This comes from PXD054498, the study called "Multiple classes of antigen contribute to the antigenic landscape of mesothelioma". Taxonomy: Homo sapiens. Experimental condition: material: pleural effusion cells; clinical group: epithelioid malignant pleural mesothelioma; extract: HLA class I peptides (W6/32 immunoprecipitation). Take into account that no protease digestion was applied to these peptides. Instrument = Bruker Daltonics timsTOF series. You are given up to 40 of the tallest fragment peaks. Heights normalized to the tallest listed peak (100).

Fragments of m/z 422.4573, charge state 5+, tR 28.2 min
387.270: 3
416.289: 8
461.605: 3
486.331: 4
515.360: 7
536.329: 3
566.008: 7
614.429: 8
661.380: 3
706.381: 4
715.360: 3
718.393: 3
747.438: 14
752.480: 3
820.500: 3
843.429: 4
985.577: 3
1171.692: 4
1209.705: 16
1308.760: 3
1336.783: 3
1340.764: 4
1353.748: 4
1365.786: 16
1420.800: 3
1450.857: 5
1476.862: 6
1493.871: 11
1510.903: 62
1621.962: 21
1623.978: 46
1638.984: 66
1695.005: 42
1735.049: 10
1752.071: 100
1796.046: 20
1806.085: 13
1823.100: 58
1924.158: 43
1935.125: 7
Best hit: AITAIKGVGRRYAHVVLRK [0.90]
Monoisotopic mass: 2107.2854 Da | From protein: Small ribosomal subunit protein uS13 (RPS18, P62269) | Precursor neutral mass: 2107.250 Da
Fragment assignments:
y3 416.289
y4 515.360
y5 614.429
y13-NH3^2 747.438
y8 985.577
b13-NH3 1340.764
b14-H2O 1476.862
y13-NH3 1493.871
y13 1510.903
y14-NH3 1621.962
y14 1638.984
y15-NH3 1735.049
y15 1752.071
b17 1806.085
y16 1823.100
y17 1924.158